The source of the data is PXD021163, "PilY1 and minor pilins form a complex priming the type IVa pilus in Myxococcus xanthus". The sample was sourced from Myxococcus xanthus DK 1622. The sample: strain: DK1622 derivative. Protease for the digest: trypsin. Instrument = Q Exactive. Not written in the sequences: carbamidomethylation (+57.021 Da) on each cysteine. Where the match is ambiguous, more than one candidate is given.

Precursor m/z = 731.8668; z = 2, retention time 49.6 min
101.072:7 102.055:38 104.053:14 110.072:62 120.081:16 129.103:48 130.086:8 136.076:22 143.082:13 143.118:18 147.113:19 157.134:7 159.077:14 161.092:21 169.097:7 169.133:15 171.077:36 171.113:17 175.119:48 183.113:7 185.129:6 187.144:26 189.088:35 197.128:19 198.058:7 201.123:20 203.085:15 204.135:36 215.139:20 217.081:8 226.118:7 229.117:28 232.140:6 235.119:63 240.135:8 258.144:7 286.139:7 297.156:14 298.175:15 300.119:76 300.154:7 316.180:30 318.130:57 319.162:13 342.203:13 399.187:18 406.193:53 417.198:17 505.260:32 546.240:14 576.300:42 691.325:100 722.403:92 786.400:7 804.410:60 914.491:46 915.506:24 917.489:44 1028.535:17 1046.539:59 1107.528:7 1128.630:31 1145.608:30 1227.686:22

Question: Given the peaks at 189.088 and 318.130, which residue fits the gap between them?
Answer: The gap amounts to 129.042; the matching residue is glutamate (E) at residue mass 129.043.

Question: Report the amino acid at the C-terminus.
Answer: Lysine (K).

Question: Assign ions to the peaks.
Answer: Imm-E at 102.055, y1-18 at 129.103, y1-17 at 130.086, int. AV-28 at 143.118, y1 at 147.113, a2 at 161.092, b2-18 at 171.077, int. AV at 171.113, b2 at 189.088, int. EV-28 at 201.123, y2 at 204.135, int. SE at 217.081, int. EV at 229.117, int. AVS-18 at 240.135, int. AVS at 258.144, int. N[Deamidated]AV at 286.139, b3-18 at 300.119, int. LN[Deamidated]A at 300.154, b3 at 318.130, y3 at 319.162, int. VEL at 342.203, b4-18 at 399.187, y4 at 406.193, b4 at 417.198, y5 at 505.260, b5 at 546.240, y6 at 576.300, y7 at 691.325, y8-18 at 786.400, y8 at 804.410, y9 at 917.489, y10-18 at 1028.535, y10 at 1046.539, y11 at 1145.608

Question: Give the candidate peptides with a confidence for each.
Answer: TSEVELLN[Deamidated]AVSDGK, firm